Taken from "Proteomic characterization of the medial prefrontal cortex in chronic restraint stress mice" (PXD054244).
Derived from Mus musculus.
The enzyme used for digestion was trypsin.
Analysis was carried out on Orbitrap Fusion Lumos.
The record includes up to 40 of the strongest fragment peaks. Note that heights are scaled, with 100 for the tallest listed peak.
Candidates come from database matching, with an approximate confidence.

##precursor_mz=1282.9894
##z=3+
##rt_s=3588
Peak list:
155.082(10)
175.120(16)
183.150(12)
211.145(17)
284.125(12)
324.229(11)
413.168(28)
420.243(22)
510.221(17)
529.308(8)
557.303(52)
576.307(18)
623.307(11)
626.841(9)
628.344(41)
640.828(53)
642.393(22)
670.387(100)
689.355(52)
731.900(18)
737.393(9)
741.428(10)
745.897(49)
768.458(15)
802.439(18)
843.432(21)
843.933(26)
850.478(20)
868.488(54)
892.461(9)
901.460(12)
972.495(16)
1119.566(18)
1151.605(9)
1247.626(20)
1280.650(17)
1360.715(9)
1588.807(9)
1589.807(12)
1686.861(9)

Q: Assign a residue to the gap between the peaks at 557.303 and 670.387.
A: The gap comes to 113.084. The residue that fits is leucine or isoleucine (L/I), residue mass 113.084.

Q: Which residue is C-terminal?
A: Arginine, symbol R.

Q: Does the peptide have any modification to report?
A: Yes; a TMTpro tag on the N-terminus, carbamidomethylation on C15 and carbamidomethylation on C25.

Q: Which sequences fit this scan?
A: [TMTpro]-DHLPTPGEEPLILMC[Carbamidomethyl]GPPPMIQFAC[Carbamidomethyl]LPNLER
Posterior probability: 99%

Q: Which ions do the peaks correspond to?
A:
670.387	b3
868.488	b5
640.828	b9++
689.355	b10++
557.303	b2
745.897	b11++
628.344	y5
413.168	int(PGEE)
843.933	y14++ isotope
642.393	a3
420.243	b1
843.432	y14++
850.478	b5-H2O
1247.626	y10
802.439	b12++
576.307	b8++
1119.566	y9
510.221	int(PGEEP)
1280.650	b9
211.145	int(LP)
175.120	y1
972.495	y8
901.460	y7
1589.807	y13 isotope
183.150	int(LP-CO)
284.125	int(PGE)
324.229	int(PLI)
623.307	int(PGEEPL)
741.428	y6
155.082	int(PG)
1588.807	y13
1360.715	y11
1151.605	b8
529.308	a2